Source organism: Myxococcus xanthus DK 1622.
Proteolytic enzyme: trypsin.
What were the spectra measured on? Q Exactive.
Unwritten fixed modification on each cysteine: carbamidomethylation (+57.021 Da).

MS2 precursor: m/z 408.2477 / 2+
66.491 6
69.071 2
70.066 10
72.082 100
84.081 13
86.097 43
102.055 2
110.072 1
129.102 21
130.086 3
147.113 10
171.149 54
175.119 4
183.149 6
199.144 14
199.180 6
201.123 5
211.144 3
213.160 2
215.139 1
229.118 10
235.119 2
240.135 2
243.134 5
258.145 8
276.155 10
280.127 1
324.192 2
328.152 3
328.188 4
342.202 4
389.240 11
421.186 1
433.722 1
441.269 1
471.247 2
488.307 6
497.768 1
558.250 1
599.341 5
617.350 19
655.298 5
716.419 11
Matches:
* VVEVLEK (near certain, 99%)
PTMs: none | Elemental formula: C37H66N8O12 | Monoisotopic mass: 814.4800 Da | Bonds covered: 6 of 6 | Protein's organism: Myxococcus xanthus | Neutral mass: 814.481 Da | Residues whose order the peaks leave open: none
Peak assignments:
72.082: immonium V
84.081: immonium K-17
86.097: immonium L/I
102.055: immonium E
129.102: y1-18
130.086: y1-17
147.113: y1
171.149: a2
199.144: b2
201.123: internal-VE-28
213.160: internal-VL
215.139: internal-LE-28
229.118: internal-VE
243.134: internal-LE
258.145: y2-18
276.155: y2
324.192: internal-EVL-18
328.188: b3
342.202: internal-EVL
389.240: y3
441.269: internal-VEVL
471.247: internal-EVLE
488.307: y4
599.341: y5-18
617.350: y5
716.419: y6